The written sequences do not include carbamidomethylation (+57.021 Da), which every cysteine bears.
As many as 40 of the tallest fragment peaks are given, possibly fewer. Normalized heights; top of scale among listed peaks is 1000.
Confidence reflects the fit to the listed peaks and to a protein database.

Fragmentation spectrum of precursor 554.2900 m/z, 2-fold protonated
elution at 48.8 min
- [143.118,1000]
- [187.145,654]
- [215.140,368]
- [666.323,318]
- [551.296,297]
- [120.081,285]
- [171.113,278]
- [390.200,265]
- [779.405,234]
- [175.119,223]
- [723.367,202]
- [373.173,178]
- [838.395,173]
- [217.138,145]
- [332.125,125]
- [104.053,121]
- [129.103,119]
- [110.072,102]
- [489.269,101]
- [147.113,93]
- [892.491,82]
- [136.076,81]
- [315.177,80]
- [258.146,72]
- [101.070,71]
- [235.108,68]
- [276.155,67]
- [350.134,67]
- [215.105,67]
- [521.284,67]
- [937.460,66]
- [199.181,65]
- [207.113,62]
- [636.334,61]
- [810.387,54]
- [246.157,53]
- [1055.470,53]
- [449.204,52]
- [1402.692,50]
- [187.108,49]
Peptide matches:
  GIVDSFVNEK (99%)
Monoisotopic mass: 1106.5608 Da
Mass error: +4.2 ppm
Matched intensity: 53%
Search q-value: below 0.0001
Order not shown by the fragments: G1-I2
Matched peaks: 143.118 [a2], 120.081 [imm(F)], 171.113 [b2], 390.200 [y3], 723.367 [y6], 373.173 [y3-NH3], 838.395 [y7], 332.125 [internal DSF-H2O], 129.103 [y1-H2O], 489.269 [y4], 147.113 [y1], 258.146 [y2-H2O], 235.108 [internal SF], 276.155 [y2], 350.134 [internal DSF], 215.105 [internal VD], 937.460 [y8], 207.113 [internal SF-CO], 636.334 [y5], 449.204 [internal VDSF], 187.108 [internal VD-CO]

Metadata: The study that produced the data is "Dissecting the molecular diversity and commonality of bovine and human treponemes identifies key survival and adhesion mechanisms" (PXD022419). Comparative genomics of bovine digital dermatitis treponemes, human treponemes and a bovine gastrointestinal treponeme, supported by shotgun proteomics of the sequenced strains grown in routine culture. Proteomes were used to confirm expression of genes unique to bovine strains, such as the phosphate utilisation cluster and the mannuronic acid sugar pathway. Experimental condition: material: cell pellet. Digestion of the proteins employed trypsin. MS instrument: Q Exactive.